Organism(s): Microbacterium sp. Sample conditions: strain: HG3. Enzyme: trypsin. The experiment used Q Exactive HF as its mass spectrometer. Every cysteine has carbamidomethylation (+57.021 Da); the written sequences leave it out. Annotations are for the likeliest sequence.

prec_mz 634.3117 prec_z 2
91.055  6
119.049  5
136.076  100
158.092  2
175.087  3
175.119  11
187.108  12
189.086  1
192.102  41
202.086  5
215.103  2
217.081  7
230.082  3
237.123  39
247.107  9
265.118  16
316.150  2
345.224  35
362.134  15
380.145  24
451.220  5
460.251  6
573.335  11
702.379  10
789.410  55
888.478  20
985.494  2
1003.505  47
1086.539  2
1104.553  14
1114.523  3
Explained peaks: y1 at 175.119, y3 at 345.224, y4 at 460.251, y5 at 573.335, y6 at 702.379, y7 at 789.410, y8 at 888.478, y9 at 1003.505, y10 at 1104.553, b2 at 265.118, b3 at 380.145, y1-NH3 at 158.092, y9-H2O at 985.494, y10-H2O at 1086.539, b2-H2O at 247.107, b3-H2O at 362.134, a2 at 237.123, int. VS at 187.108, int. TD-CO at 189.086, int. DV at 215.103, int. TD at 217.081, int. TDV at 316.150, immonium Y at 136.076
Leading candidate: YTDVSELDGLR
Assignment confidence: secure, 99%
Other contenders: none
Mods: none | Calculated monoisotopic mass: 1266.6092 Da | Error: -0.3 ppm | Intensity explained: 87% | Cleavages seen: 9 of 10 | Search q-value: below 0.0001 | Observed mass: 1266.609 Da